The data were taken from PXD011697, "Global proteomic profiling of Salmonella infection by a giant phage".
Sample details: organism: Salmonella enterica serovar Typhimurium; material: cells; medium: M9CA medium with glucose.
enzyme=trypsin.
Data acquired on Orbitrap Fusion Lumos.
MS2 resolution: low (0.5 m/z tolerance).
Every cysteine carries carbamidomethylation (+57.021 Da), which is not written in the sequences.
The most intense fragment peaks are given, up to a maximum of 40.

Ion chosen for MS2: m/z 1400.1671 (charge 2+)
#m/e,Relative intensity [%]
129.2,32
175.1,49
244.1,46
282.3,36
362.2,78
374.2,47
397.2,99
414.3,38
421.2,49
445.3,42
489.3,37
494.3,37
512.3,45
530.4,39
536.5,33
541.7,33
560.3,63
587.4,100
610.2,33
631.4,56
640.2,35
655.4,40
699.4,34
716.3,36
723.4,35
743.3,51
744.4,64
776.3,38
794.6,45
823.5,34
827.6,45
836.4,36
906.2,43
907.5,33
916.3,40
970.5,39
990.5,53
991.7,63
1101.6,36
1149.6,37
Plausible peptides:
#1 YPLADYALTPDM(ox)AIVDANLVM(ox)DMPK: 0.60
#2 YPLADYALTPDM(ox)AIVDANLVMDM(ox)PK: 0.25
#3 something unlisted: 0.15
The doubt is over which residue is modified.
Precursor neutral mass: 2798.320 Da
Fragment ions, assuming the first: 244.1 (y2) | 374.2 (b3) | 445.3 (b4) | 560.3 (b5) | 723.4 (b6) | 776.3 (b7-H2O) | 907.5 (b8) | 990.5 (b9-H2O) | 1149.6 (y10)